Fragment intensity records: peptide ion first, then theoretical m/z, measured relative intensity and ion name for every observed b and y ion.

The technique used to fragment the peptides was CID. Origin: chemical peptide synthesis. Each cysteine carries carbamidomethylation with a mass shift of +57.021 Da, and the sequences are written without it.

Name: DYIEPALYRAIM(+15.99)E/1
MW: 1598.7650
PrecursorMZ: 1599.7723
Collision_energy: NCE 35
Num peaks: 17
479.2170 1 y4
521.2242 1 b4
635.3181 1 y5
689.3141 1 b6
798.3815 1 y6
802.3981 2 b7
911.4655 1 y7
965.4615 1 b8
982.5026 1 y8
1079.5554 44 y9
1121.5626 9 b9
1192.5997 2 b10
1208.5980 1 y10
1305.6837 5 b11
1321.6820 3 y11
1452.7191 11 b12
1484.7454 100 y12

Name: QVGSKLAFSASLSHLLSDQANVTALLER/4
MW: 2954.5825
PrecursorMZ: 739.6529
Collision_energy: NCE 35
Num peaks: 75
228.1343 1 b2
285.1557 1 b3
301.1870 1 y5++
304.1616 6 y2
351.7109 1 y6++
372.1878 1 b4
401.2451 2 y7++
416.2398 1 b8++
417.2456 14 y3
458.2665 3 y8++
493.7851 1 y9++
495.2744 1 b10++
500.2827 1 b5
509.6157 1 b15+++
530.3297 23 y4
538.7904 2 b11++
547.3104 2 b16+++
557.8144 2 y10++
576.3210 1 b17+++
595.3324 2 b12++
601.3668 29 y5
613.3668 1 b6
614.6634 1 b18+++
615.3279 5 y11++
627.3461 1 y17+++
657.3495 12 b19+++
658.8439 7 y12++
680.0358 1 y19+++
681.0286 28 b20+++
684.4039 5 b7
702.4145 100 y6
707.3779 8 b14++
709.0464 4 y20+++
715.3859 1 y13++
719.0429 19 b21+++
752.0657 89 b22+++
763.9199 6 b15++
771.9279 1 y14++
781.7483 3 y22+++
785.7483 29 b23+++
801.4828 17 y7
809.4273 7 b24+++
820.4620 55 b16++
831.4723 4 b8
840.4574 1 y15++
847.1220 6 b25+++
863.9780 9 b17++
884.8167 20 b26+++
891.1520 2 y25+++
910.1591 3 y26+++
915.5258 17 y8
918.5043 1 b9
921.4915 11 b18++
927.8309 6 b27+++
940.5154 2 y17++
943.1819 1 y27+++
985.5208 16 b19++
986.5629 9 y9
989.5414 1 b10
1019.5500 1 y19++
1021.0393 17 b20++
1063.0660 2 y20++
1078.0608 19 b21++
1114.6215 1 y10
1127.5950 4 b22++
1136.6002 1 y21++
1178.1188 2 b23++
1189.6576 1 b12
1213.6373 2 b24++
1229.6484 1 y11
1270.1793 2 b25++
1276.6896 1 b13
1292.7083 1 y24++
1316.6804 1 y12
1413.7485 1 b14

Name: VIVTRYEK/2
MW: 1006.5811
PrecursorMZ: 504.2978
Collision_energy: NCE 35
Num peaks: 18
147.1128 2 y1
213.1598 25 b2
276.1554 1 y2
285.1921 1 b5++
298.1635 1 y4++
312.2282 3 b3
348.6874 1 y5++
398.2216 26 y6++
413.2758 2 b4
431.2451 2 b7++
454.7636 19 y7++
569.3770 6 b5
595.3198 4 y4
696.3675 28 y5
732.4403 5 b6
795.4359 100 y6
861.4828 26 b7
908.5200 3 y7

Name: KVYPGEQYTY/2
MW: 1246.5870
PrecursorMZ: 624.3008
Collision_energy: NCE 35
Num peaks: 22
182.0812 3 y1
228.1707 2 b2
273.1577 1 b5++
283.1288 8 y2
337.6790 1 b6++
391.2340 65 b3
401.7083 1 b7++
446.1922 4 y3
483.2400 1 b8++
488.2867 1 b4
533.7639 30 b9++
545.3082 1 b5
574.2507 6 y4
674.3508 9 b6
703.2933 1 y5
760.3148 1 y6
802.4094 7 b7
857.3676 100 y7
965.4727 14 b8
1020.4309 6 y8
1066.5204 18 b9
1119.4993 1 y9

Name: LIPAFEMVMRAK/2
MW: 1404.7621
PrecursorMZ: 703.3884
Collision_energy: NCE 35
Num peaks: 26
218.1499 1 y2
227.1754 1 b2
324.2282 1 b3
368.2039 1 y6++
374.2510 1 y3
395.2653 1 b4
505.2915 2 y4
506.2593 2 y8++
541.7779 1 y9++
542.3337 1 b5
590.3043 100 y10++
604.3599 2 y5
630.3356 1 b11++
646.8463 1 y11++
671.3763 3 b6
735.4004 2 y6
802.4167 1 b7
864.4430 2 y7
901.4852 1 b8
1011.5114 2 y8
1032.5256 1 b9
1082.5486 1 y9
1179.6013 7 y10
1188.6268 1 b10
1259.6639 1 b11
1292.6853 1 y11

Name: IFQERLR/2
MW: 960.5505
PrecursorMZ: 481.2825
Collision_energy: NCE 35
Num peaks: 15
175.1190 39 y1
261.1598 21 b2
287.1770 4 y4++
288.2030 25 y2
351.2063 24 y5++
389.2183 13 b3
394.2267 4 b6++
424.7405 100 y6++
444.3041 52 y3
518.2609 11 b4
573.3467 16 y4
674.3621 39 b5
701.4053 31 y5
787.4461 40 b6
848.4737 7 y6

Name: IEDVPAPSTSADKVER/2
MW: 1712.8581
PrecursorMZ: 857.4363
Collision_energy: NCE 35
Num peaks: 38
243.1339 1 b2
304.1616 2 y2
358.1609 17 b3
403.2299 2 y3
453.2380 1 y8++
457.2293 6 b4
496.7540 1 y9++
531.3250 11 y4
545.2804 34 y10++
554.2820 1 b5
580.7990 5 y11++
625.3192 3 b6
629.3253 90 y12++
646.3519 2 y5
656.3250 1 b13++
678.8595 57 y13++
717.3890 2 y6
722.3719 1 b7
736.3730 17 y14++
770.3805 1 b15++
800.8943 5 y15++
804.4210 5 y7
809.4039 1 b8
905.4687 4 y8
910.4517 1 b9
992.5007 3 y9
997.4836 1 b10
1068.5208 1 b11
1089.5535 48 y10
1160.5906 9 y11
1183.5477 5 b12
1257.6433 100 y12
1311.6427 1 b13
1356.7118 1 y13
1410.7111 1 b14
1471.7388 1 y14
1539.7537 3 b15
1600.7812 1 y15